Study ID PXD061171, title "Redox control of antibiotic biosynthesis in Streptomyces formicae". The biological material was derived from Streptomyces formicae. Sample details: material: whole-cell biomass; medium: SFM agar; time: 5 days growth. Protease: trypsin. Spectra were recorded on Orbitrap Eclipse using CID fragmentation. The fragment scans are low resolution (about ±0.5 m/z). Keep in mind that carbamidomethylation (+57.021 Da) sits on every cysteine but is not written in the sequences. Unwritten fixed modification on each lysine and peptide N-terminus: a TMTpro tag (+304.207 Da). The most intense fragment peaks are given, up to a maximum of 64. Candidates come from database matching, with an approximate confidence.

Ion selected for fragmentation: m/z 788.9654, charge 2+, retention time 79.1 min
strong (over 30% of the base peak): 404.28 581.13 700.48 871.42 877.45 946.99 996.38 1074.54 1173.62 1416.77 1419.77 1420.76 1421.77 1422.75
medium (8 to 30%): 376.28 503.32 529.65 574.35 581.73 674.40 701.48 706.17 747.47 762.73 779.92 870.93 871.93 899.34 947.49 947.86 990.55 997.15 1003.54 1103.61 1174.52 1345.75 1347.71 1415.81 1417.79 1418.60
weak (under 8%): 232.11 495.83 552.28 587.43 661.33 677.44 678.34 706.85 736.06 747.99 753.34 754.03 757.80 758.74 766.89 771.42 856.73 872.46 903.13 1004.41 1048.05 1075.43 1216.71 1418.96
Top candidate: VVASTDILLEGR
Est. probability: 65%
Alternative assignments: VVASTDLLLEGR (30%)
The sequence fits with Ile and with Leu.
Labelled peaks (top candidate): y2 = 232.11 | a1 = 376.28 | b1 = 404.28 | b2 = 503.32 | b3 = 574.35 | b4 = 661.33 | y6 = 700.48 | y6 iso1 = 701.48 | precursor-H2O++ = 779.92 | b6 = 877.45 | b7 = 990.55 | y9 = 1003.54 | y9 iso1 = 1004.41 | y10 = 1074.54 | y10 iso1 = 1075.43 | b8 = 1103.61 | y11 = 1173.62 | y11 iso1 = 1174.52 | b9 = 1216.71 | b10 = 1345.75